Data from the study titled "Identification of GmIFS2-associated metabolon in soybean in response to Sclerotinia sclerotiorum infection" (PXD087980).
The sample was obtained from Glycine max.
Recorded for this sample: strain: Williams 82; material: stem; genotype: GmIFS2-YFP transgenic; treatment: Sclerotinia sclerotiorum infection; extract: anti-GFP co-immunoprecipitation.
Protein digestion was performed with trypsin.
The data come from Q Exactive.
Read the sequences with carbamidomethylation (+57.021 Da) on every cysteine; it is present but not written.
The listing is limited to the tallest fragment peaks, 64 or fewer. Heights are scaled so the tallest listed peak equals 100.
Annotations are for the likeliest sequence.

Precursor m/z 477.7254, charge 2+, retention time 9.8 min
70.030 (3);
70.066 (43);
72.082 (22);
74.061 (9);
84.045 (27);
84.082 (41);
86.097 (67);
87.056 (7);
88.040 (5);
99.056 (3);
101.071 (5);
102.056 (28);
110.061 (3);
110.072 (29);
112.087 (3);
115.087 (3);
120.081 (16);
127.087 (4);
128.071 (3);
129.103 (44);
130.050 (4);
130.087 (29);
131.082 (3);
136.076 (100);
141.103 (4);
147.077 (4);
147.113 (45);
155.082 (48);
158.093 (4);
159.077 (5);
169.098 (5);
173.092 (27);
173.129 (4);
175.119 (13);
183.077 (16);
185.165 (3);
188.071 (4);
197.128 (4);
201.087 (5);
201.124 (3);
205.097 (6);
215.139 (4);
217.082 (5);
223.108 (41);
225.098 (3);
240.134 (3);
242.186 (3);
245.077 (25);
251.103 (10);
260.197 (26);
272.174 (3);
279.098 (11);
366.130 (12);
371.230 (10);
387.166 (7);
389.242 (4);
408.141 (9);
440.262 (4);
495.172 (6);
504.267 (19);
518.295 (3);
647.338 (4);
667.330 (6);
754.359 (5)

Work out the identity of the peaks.
147.113	y1 +K
260.197	y2 +I
389.242	y3 +E
504.267	y4 +D
667.330	y5 +Y
754.359	y6 +S
201.087	b2 +EA
129.103	y1-H2O
130.087	y1-NH3
242.186	y2-H2O
371.230	y3-H2O
183.077	b2-H2O
102.056	a1
173.092	a2
131.082	int AS-CO
159.077	int AS
217.082	int DE-CO
223.108	int SY-CO
245.077	int DE
251.103	int SY
279.098	int YD
366.130	int SYD
408.141	int YDE
495.172	int SYDE
84.045	immonium E-H2O
84.082	immonium K-NH3
86.097	immonium L/I
88.040	immonium D
136.076	immonium Y

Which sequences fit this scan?
EASYDEIK, 99%

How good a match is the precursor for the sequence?
Error in ppm: +2.2 (calculated m/z 477.7244).

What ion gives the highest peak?
m/z 136.076: immonium Y, the immonium ion of tyrosine.

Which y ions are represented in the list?
y1, y2, y3, y4, y5 and y6.